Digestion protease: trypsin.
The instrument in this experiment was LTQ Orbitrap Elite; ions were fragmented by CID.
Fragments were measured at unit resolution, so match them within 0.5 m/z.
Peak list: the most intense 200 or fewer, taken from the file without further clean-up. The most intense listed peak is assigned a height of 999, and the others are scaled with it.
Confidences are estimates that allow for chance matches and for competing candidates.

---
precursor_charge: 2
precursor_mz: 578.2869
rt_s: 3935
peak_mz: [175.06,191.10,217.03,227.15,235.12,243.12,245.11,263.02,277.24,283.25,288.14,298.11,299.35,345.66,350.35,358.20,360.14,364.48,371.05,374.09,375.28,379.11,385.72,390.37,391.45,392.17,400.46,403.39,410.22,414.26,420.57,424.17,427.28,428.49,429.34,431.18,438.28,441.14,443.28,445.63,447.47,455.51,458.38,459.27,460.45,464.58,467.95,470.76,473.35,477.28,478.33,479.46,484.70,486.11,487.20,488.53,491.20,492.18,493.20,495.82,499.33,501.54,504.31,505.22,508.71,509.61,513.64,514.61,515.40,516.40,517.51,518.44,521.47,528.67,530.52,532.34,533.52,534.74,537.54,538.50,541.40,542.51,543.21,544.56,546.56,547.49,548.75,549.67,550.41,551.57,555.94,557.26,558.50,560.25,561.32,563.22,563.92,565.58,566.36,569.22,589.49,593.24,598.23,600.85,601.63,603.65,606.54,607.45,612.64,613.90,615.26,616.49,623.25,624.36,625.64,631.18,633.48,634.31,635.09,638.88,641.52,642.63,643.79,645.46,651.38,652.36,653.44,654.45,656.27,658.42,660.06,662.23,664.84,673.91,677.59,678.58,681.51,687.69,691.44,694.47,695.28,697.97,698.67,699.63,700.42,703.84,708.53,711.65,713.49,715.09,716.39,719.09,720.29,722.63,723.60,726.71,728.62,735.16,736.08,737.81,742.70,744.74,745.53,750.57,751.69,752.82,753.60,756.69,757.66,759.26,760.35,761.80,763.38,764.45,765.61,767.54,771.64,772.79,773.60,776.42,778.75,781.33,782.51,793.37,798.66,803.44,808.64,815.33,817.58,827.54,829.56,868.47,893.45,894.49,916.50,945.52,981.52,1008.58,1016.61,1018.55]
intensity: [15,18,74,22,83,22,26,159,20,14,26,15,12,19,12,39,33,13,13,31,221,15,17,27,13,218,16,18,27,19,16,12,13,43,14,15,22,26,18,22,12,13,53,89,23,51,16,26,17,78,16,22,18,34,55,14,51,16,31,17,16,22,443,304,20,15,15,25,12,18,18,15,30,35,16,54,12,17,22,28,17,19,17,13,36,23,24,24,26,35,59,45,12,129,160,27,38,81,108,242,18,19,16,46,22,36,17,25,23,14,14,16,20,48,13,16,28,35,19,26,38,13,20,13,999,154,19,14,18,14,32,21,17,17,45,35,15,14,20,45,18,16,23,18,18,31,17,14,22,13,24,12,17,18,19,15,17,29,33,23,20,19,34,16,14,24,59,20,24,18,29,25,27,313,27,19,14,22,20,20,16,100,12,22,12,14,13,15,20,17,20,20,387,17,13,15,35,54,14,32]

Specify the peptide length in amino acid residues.
9 residues long.

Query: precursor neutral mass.
Using (m/z − 1.00728) × 2, the mass is 1154.559 Da.

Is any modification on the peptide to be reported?
No, none.

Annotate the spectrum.
- 288.14: y(2)
- 375.28: y(3)
- 504.31: y(4)
- 651.38: y(5)
- 764.45: y(6)
- 893.45: y(7)
- 1008.58: y(8)
- 263.02: b(2)
- 392.17: b(3)
- 652.36: b(5)
- 781.33: b(6)
- 868.47: b(7)
- 981.52: b(8)
- 358.20: y(3)-NH3
- 245.11: b(2)-H2O
- 763.38: b(6)-H2O
- 235.12: a(2)
- 569.22: prec-H2O²⁺
- 653.44: b(5)+i
- 765.61: y(6)+i
- 782.51: b(6)+i
- 894.49: y(7)+i

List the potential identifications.
FDELFESLR
Conf.: secure, 99%